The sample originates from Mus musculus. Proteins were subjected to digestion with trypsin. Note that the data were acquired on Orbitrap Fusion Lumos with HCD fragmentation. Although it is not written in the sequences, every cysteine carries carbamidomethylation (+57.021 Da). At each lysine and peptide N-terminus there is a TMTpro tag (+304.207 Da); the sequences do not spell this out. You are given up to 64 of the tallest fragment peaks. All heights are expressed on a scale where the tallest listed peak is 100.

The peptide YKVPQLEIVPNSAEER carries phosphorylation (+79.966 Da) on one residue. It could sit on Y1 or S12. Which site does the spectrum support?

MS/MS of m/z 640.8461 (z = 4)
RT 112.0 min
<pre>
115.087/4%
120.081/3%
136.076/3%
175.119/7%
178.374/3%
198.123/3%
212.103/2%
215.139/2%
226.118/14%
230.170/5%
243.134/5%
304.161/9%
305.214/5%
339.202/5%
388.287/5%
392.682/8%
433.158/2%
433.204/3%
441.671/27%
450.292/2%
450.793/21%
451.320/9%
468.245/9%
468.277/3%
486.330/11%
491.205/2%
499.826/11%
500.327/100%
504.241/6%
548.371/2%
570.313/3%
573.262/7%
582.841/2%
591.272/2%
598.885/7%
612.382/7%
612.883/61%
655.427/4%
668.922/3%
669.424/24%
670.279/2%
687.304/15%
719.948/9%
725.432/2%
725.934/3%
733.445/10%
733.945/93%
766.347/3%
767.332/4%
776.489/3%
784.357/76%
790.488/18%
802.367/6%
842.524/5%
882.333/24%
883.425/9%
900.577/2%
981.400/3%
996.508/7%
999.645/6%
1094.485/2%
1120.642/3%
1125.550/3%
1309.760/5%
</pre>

Ion(s) b3²⁺ at 500.327, b5²⁺ at 612.883 and b7²⁺ at 733.945: match for S12, no match for Y1. The modification resides on S12; written in full, YKVPQLEIVPNS[Phospho]AEER.

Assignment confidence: 99%
Ion assignments: 500.327 = b3²⁺ | 733.945 = b7²⁺ | 784.357 = y7-H3PO4 | 612.883 = b5²⁺ | 441.671 = y7²⁺ | 882.333 = y7 | 669.424 = b6²⁺ | 450.793 = b2²⁺ | 790.488 = b8²⁺ | 687.304 = y6-H3PO4 | 226.118 = internal PQ | 883.425 = y8-H3PO4 | 468.245 = internal PQLE | 304.161 = y2 | 392.682 = y7-H3PO4²⁺ | 573.262 = y5-H3PO4 | 175.119 = y1 | 996.508 = y9-H3PO4 | 504.241 = y4 | 999.645 = b3 | 305.214 = cleaved tag | 243.134 = internal LE | 339.202 = internal PQL | 433.204 = y3 | 136.076 = imm Y | 468.277 = b1 | 981.400 = y8 | 725.934 = b7-NH3²⁺ iso1 | 198.123 = internal PQ-CO | 1125.550 = y10-H3PO4 | 491.205 = y8²⁺ | 212.103 = internal PN | 725.432 = b7-NH3²⁺ | 1094.485 = y9 | 215.139 = internal LE-CO | 433.158 = y7-NH3²⁺ | 900.577 = b2